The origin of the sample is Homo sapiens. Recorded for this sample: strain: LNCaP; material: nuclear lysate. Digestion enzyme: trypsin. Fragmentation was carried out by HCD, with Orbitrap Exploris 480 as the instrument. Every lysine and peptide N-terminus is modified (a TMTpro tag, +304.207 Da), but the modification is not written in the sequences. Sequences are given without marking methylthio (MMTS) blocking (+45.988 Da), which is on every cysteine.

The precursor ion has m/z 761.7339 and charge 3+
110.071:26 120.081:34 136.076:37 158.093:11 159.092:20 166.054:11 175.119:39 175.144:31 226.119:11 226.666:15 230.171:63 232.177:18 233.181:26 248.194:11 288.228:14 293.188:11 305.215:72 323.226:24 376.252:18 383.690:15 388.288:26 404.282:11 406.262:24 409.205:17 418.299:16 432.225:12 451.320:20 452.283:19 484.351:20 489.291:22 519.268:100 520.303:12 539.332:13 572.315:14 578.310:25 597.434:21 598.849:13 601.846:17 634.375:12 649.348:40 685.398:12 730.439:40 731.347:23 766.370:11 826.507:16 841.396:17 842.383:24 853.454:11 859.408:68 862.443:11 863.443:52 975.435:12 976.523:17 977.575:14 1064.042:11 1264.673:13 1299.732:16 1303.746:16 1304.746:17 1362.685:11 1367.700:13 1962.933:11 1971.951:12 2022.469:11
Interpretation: ASDWKLDQPDWTGR (almost certain)
Modifications: only the fixed ones
Calculated monoisotopic mass: 2282.1941 Da
Precursor error: -6.2 ppm
Intensity explained: 31%
Bonds covered: 7 of 13
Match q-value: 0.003
From protein: Adaptin ear-binding coat-associated protein 1 (NECAP1, Q8NC96)
Protein positions: 33-46
Organism: Homo sapiens
Order taken from the database: S2-D3, W4-K5, L6-D7, P9-D10, W11-G13
Fragment assignments: y1+ +R at 175.119 | y4+ +WTG at 519.268 | y6+ +PD at 731.347 | y7+ +Q at 859.408 | y11++ at 853.454 | b1+ +A at 376.252 | b3+ +SD at 578.310 | b5++ +WK at 598.849 | y1-NH3+ at 158.093 | y7-H2O+ at 841.396 | y7-NH3+ at 842.383 | imm(W) at 159.092 | tag ion at 305.215